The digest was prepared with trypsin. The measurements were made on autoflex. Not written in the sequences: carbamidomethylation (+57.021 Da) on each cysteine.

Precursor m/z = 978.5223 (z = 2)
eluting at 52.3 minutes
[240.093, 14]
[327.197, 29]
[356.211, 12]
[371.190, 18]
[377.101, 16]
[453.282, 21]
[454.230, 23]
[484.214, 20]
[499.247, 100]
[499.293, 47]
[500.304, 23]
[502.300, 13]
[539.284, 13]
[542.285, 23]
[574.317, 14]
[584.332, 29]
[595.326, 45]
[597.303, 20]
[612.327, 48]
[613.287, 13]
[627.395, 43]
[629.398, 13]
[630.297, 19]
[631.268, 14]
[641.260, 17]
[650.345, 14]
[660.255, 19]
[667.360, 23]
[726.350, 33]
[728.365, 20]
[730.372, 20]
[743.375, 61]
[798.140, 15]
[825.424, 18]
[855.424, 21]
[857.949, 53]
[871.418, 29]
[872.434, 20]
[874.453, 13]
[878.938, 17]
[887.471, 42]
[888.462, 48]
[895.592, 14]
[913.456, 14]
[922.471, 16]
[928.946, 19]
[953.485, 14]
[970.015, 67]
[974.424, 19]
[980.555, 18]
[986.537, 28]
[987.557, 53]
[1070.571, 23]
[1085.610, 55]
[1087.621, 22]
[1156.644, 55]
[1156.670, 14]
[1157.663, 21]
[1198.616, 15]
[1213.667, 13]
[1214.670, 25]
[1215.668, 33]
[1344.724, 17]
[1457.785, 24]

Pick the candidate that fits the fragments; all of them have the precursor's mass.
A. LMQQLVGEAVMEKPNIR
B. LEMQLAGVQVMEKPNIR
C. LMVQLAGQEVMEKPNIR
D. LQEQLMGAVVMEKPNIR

Pick D, LQEQLMGAVVMEKPNIR. The counts of b and y ions that match are 4 for A, 6 for B, 4 for C and 15 for D.

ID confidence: 99%
Explained peaks: 371.19 [b3] | 453.28 [internal KPNI] | 499.25 [b4] | 499.29 [y4] | 584.33 [a5] | 612.33 [b5] | 627.40 [y5] | 726.35 [b6-NH3] | 743.38 [b6] | 857.95 [y15(2+)] | 871.42 [b8] | 887.47 [y7] | 913.46 [y16-NH3(2+)] | 953.49 [b9-NH3] | 970.02 [prec-NH3(2+)] | 986.54 [y8] | 1085.61 [y9] | 1156.64 [y10] | 1213.67 [y11] | 1344.72 [y12] | 1457.79 [y13]